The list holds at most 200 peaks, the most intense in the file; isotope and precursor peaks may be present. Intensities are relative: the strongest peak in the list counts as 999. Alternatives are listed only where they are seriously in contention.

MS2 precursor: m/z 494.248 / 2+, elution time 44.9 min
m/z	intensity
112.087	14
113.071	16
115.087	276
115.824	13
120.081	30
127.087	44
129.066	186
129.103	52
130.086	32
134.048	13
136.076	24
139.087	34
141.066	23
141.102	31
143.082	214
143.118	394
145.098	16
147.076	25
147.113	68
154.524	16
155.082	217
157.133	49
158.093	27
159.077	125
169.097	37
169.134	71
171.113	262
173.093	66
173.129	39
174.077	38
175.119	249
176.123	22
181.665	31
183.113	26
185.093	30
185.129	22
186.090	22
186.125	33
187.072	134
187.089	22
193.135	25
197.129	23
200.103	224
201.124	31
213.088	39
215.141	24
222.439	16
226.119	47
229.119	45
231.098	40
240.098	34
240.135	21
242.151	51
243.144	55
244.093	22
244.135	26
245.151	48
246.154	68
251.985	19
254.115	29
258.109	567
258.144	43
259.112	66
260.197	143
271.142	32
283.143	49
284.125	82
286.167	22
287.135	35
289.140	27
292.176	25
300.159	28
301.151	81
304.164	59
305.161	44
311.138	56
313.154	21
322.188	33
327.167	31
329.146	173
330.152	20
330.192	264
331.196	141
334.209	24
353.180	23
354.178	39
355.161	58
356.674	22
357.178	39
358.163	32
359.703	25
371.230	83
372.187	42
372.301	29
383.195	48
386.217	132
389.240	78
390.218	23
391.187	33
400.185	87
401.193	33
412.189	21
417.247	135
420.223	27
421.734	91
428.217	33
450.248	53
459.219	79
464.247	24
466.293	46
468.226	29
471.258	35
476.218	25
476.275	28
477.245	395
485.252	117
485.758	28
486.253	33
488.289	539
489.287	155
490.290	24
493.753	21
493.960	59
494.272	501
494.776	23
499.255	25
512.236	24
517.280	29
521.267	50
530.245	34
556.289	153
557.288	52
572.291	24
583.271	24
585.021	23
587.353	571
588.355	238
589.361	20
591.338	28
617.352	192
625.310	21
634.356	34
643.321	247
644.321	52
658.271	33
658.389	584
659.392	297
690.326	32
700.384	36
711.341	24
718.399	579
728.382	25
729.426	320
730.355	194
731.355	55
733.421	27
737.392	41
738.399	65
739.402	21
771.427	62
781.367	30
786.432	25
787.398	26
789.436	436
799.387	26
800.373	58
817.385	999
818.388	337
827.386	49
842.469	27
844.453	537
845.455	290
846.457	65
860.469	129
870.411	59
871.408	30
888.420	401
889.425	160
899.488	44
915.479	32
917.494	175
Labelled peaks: 175.119 is y1 +R; 322.188 is y2 +F; 485.252 is y3 +Y; 556.289 is y4 +A; 643.321 is y5 +S; 730.355 is y6 +S; 817.385 is y7 +S; 888.420 is y8 +A; 171.113 is b2 +VA; 258.144 is b3 +S; 158.093 is y1-NH3; 305.161 is y2-NH3; 468.226 is y3-NH3; 625.310 is y5-H2O; 356.674 is y6-H2O++; 870.411 is y8-H2O; 240.135 is b3-H2O; 327.167 is b4-H2O; 143.118 is a2; 112.087 is imm(R-NH3); 120.081 is imm(F); 136.076 is imm(Y); 176.123 is y1 isotope; 486.253 is y3 isotope; 557.288 is y4 isotope; 644.321 is y5 isotope; 731.355 is y6 isotope; 818.388 is y7 isotope; 871.408 is y8-H2O isotope; 889.425 is y8 isotope
Possible sequences:
1. VASSSAYFR	near certain, 99%
Modifications: none; Molecular formula: C44H66N12O14; Monoisotopic mass: 986.4821 Da; Backbone bonds with an ion: 8 of 8; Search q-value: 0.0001; Taxon: Mycobacterium tuberculosis; Precursor neutral mass: 986.481 Da
Another precursor seems to contribute: AGAATEVELK (2+, m/z 494.77): 129.066 is b2; 147.113 is y1; 200.103 is b3; 260.197 is y2; 271.142 is b4; 372.187 is b5; 389.240 is y3; 617.352 is y5; 718.399 is y6; 789.436 is y7; 860.469 is y8; 917.494 is y9

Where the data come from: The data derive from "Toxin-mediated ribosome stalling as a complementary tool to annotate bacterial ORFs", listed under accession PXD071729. Source species: Mycobacterium tuberculosis H37Rv. The peptides come from proteins digested with trypsin. Tandem mass spectra were obtained on Orbitrap Eclipse.